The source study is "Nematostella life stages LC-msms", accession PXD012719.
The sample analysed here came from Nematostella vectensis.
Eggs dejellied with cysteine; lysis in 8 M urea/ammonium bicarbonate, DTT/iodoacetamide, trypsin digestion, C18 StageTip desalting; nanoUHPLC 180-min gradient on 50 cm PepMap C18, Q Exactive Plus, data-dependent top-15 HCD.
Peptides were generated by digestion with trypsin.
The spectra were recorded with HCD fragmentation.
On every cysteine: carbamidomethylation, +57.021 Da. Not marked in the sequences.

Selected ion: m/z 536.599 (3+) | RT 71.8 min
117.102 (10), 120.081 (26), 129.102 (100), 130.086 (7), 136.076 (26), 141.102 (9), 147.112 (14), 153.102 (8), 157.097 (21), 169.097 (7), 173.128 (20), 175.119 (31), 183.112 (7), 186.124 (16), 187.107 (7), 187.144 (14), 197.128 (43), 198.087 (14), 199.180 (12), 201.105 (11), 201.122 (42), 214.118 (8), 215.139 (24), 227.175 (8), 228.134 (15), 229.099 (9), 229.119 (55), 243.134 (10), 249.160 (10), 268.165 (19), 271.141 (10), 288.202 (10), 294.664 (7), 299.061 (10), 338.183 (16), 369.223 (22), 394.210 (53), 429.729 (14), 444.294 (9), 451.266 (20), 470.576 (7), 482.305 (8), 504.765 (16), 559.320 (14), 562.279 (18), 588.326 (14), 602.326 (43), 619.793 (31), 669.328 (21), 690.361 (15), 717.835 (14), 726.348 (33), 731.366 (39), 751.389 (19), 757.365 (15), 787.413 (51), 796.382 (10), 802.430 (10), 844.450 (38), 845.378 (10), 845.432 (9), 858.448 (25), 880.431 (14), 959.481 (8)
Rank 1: (+43.01)-INVDDKEYHIYR 90%
Monoisotopic mass: 1606.7740 Da | Intensity explained: 33% | Bond coverage: 11 of 11 | Neutral mass: 1606.775 Da | Order taken from the database: none
Peaks accounted for: 129.102 (a(1)); 136.076 (Imm-Y); 157.097 (b(1)); 175.119 (y(1)); 271.141 (b(2)); 294.664 (y(4)++); 338.183 (y(2)); 451.266 (y(3)); 504.765 (y(7)++); 562.279 (y(8)++); 588.326 (y(4)); 619.793 (y(9)++); 669.328 (y(10)++); 717.835 (y(11)-NH3++); 726.348 (y(11)++); 751.389 (y(5)); 880.431 (y(6))